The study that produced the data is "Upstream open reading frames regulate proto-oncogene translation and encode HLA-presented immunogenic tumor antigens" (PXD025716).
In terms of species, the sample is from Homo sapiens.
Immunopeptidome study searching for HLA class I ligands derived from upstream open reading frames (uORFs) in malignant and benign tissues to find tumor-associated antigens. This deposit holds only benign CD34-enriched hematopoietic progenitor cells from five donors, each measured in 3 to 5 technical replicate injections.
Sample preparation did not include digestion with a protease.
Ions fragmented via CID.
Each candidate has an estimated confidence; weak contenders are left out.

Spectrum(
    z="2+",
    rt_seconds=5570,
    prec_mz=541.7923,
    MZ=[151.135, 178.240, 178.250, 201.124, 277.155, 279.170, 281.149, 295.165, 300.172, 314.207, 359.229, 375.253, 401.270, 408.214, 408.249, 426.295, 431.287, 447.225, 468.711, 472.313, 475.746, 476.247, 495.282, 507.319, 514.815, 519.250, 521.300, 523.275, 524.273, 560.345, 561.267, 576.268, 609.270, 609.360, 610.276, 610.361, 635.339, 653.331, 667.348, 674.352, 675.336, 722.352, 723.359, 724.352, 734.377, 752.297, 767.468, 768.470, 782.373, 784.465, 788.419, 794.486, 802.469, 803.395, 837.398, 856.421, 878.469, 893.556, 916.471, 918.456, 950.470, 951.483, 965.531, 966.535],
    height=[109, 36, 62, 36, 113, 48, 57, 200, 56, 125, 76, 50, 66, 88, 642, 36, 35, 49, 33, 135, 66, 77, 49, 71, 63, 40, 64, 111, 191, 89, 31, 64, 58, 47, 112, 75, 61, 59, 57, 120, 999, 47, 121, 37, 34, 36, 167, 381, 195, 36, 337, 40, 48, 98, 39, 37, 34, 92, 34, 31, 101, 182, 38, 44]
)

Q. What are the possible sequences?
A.
- SYDPLVIYL (99%)

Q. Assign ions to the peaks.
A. y2-H2O at 277.155, y2 at 295.165, y3 at 408.249, y4 at 507.319, b5 at 576.268, b6 at 675.336, b7 at 788.419, b8 at 951.483
Likely co-fragmented peptide: SLLPPTALVGL [z=2] - b2 at 201.124, b3 at 314.207, y5 at 472.313, b6 at 609.360, y8 at 767.468